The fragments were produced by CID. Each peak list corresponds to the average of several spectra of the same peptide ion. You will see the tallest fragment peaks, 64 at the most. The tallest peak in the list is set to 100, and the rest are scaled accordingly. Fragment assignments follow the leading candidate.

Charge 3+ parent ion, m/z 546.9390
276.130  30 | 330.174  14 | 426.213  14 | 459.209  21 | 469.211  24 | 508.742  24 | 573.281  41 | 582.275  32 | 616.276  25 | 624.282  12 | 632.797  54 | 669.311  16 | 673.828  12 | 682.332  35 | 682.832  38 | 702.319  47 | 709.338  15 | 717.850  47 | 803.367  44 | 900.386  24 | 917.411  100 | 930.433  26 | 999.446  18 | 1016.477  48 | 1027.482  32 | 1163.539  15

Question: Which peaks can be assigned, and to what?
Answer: 426.213 y3 +NHR, 573.281 y4 +F, 702.319 y5 +E, 803.367 y6 +T, 917.411 y7 +N, 459.209 y7(2+), 1016.477 y8 +V, 508.742 y8(2+), 1163.539 y9 +F, 582.275 y9(2+), 632.797 y10(2+) +T, 682.332 y11(2+) +V, 717.850 y12(2+) +A, 276.130 b3 +GFA, 900.386 y7-NH3, 999.446 y8-NH3, 624.282 y10-NH3(2+), 709.338 y12-NH3(2+), 682.832 y11(2+) 13C

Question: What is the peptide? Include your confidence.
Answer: GFAVTFVNTEFNHR
Assignment confidence: very strong, 99%

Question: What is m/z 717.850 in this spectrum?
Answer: The peak at m/z 717.850 is the ion y12(2+), which here means the last 12 residues (AVTFVNTEFNHR), charge 2+.